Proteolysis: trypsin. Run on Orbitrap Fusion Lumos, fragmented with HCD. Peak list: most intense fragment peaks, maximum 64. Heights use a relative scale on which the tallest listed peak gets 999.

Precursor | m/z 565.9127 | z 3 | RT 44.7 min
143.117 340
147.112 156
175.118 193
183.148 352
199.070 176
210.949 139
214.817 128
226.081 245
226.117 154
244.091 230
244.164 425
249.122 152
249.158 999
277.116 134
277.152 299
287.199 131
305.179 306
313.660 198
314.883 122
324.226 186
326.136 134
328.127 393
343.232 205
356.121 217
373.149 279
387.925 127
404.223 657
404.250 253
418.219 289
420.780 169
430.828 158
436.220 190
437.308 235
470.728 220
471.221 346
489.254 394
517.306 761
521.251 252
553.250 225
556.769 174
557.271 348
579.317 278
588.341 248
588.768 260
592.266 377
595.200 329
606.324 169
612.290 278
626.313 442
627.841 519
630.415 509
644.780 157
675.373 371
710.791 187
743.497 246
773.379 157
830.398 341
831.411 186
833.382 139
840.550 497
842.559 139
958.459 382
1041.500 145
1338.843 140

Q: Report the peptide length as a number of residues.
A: It has 14 residues.

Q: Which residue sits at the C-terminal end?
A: Arginine (R)

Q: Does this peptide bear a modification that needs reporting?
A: Yes, as follows: oxidation on M6.

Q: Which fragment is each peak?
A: 175.12 -> y1+, 226.08 -> b2-H2O+, 244.09 -> b2+, 313.66 -> y5++, 373.15 -> b3-H2O+, 418.22 -> y3+, 471.22 -> y8-NH3++, 489.25 -> y4+, 521.25 -> y9-CH4SO++, 553.25 -> y9++, 556.77 -> y10-CH4SO++, 588.77 -> y10++, 626.31 -> y5+, 644.78 -> y11-NH3++, 773.38 -> y6+, 830.40 -> y7+, 958.46 -> y8+, 1041.50 -> y9-CH4SO+

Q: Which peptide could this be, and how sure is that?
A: ENFEAM[Oxidation]QGFHAGWR - 0.99

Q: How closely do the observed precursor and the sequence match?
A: The expected m/z is 565.9159, making the error -5.7 ppm.